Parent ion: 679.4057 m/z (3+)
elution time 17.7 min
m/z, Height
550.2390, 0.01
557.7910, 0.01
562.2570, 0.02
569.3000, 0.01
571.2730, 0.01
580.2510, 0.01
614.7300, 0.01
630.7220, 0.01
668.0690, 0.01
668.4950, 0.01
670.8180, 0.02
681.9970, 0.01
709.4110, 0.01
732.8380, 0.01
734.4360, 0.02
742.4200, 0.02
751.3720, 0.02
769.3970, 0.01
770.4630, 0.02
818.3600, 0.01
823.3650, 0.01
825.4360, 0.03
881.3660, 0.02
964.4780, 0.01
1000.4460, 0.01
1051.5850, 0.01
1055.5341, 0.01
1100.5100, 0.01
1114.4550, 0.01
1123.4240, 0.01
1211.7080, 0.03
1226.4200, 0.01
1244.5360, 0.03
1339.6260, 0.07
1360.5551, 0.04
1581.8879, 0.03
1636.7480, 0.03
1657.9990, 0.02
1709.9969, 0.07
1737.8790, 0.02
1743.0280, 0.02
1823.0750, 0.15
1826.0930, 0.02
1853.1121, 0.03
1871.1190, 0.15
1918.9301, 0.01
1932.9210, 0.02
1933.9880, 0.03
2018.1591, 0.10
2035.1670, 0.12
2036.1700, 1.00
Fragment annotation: 2036.1700 (prec) | 1823.0750 (y16) | 1871.1190 (b17) | 1709.9969 (y15) | 1581.8879 (y14) | 1853.1121 (b17-H2O) | 1211.7080 (b12) | 825.4360 (y6) | 1743.0280 (b16) | 734.4360 (b14^2+) | 569.3000 (y4)
Candidate peptides:
1) NVLKVTKAAGTKKQFQKF, probability 0.90
Chemical formula: C94H158N26O24
Share of listed intensity explained: 63%
Bond coverage: 7 of 17
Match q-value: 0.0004
Protein match: Small ribosomal subunit protein uS17 (RPS11, P62280)
Location: 141-158
Precursor neutral mass: 2035.195 Da
Stretches of unproven order: N1-V2, V5-K12, K13-Q14, F15-Q16

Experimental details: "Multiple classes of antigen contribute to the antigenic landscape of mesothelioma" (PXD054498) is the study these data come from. Organism(s): Homo sapiens. Recorded for this sample: material: pleural effusion cells; clinical group: epithelioid malignant pleural mesothelioma; extract: HLA class I peptides (W6/32 immunoprecipitation). There was no protease digestion in this experiment. Instrument | Bruker Daltonics timsTOF series.